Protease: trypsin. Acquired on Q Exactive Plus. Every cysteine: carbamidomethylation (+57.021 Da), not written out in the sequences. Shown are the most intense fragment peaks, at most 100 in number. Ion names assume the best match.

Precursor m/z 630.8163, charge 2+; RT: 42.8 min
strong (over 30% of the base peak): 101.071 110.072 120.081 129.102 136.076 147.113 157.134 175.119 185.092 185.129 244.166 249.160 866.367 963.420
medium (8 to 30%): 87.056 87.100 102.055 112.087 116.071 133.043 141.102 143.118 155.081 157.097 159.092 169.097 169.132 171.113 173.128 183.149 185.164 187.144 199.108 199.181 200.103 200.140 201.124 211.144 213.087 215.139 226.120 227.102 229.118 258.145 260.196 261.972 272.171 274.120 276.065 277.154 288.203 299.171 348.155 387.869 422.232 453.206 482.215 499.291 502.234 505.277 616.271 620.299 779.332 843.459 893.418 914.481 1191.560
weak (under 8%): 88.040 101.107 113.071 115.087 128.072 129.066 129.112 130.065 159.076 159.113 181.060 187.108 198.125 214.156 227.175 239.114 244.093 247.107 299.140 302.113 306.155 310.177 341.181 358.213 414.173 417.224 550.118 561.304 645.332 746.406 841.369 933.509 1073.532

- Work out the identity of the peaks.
  imm(D) at 88.04 | imm(R-NH3) at 112.09 | imm(R) at 129.11 | imm(Y) at 136.08 | a2 at 157.13 | y1 at 175.12 | b2 at 185.13 | int PSY at 348.16 | y3 at 453.21 | y7++ at 482.22 | y4 at 616.27 | y5 at 779.33 | y6 at 866.37 | y7 at 963.42

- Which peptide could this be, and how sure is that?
  ALIPSYYYDR
Certainty: high